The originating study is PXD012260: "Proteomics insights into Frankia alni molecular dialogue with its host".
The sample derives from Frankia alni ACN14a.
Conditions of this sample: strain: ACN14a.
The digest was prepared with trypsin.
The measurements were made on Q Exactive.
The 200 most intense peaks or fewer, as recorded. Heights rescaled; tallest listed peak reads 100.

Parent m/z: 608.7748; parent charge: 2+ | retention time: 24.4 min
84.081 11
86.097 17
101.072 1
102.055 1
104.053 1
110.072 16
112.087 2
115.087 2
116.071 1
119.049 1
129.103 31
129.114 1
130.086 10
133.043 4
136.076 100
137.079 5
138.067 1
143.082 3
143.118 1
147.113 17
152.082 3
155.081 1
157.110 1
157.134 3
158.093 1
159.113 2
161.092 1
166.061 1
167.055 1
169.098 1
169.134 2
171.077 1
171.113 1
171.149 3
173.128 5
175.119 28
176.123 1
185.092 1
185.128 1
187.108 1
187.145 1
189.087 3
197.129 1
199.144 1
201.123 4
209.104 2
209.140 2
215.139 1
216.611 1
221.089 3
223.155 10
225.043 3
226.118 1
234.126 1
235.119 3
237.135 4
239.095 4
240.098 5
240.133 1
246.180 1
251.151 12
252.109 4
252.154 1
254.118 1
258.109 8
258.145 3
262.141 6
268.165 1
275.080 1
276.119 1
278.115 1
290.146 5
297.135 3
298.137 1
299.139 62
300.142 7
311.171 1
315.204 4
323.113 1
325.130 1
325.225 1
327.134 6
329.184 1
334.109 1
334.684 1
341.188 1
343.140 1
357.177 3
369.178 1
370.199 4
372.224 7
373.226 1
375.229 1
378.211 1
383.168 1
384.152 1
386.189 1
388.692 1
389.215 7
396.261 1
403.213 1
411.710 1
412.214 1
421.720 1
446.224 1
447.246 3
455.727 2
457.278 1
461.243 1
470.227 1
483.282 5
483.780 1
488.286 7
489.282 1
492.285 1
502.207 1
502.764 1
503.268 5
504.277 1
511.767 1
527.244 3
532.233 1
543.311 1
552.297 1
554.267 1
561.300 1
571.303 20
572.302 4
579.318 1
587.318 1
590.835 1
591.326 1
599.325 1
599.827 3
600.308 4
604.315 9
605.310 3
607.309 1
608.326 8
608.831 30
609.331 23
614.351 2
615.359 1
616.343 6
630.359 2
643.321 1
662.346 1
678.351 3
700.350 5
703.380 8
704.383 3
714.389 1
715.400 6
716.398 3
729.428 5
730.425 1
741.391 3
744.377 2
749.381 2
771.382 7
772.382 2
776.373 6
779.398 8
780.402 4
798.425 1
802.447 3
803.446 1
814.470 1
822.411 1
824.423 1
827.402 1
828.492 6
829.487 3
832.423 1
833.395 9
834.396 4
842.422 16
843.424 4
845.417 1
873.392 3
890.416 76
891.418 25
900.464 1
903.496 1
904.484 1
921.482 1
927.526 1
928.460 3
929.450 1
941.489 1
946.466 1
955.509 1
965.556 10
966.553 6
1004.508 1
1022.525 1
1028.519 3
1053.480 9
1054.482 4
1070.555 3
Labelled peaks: 175.119 = y(1) +R, 290.146 = y(2) +D, 389.215 = y(3) +V, 488.286 = y(4) +V, 616.343 = y(5) +Q, 776.373 = y(6) +C[+57.0215], 388.692 = y(6)^2, 833.395 = y(7) +G, 890.416 = y(8) +G, 1053.480 = y(9) +Y, 527.244 = y(9)^2, 327.134 = b(2) +YY, 384.152 = b(3) +G, 157.110 = y(1)-18, 158.093 = y(1)-17, 873.392 = y(8)-17, 299.139 = a(2), 171.149 = int(VV-28), 199.144 = int(VV), 275.080 = int(GGC[+57.0215]), 278.115 = int(YGG), 101.072 = imm Q, 112.087 = imm R-17, 129.114 = imm R, 133.043 = imm C(cam), 136.076 = imm Y, 137.079 = imm Y M+1, 176.123 = y(1) M+1, 300.142 = a(2) M+1, 834.396 = y(7) M+1, 891.418 = y(8) M+1, 1054.482 = y(9) M+1
Sequence: YYGGC[+57.0215]QVVDR (almost certain, 99%)
PTMs: carbamidomethylation on C5
Calculated monoisotopic mass: 1215.5343 Da
Error: +0.6 ppm
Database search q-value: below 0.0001
Protein match: Serine hydroxymethyltransferase (glyA, Q0RDA3)
Location: 69-78
Precursor neutral mass: 1215.535 Da
Residues the ladder does not order: none
Another precursor seems to contribute: IKEAHGGEVTVVTMGPAK, charge 3, m/z 608.66; its peaks: 147.113 = y(1), 315.204 = y(3), 372.224 = y(4), 503.268 = y(5), 604.315 = y(6), 703.380 = y(7), 802.447 = y(8), 822.411 = b(8), 903.496 = y(9), 921.482 = b(9), 1022.525 = b(10)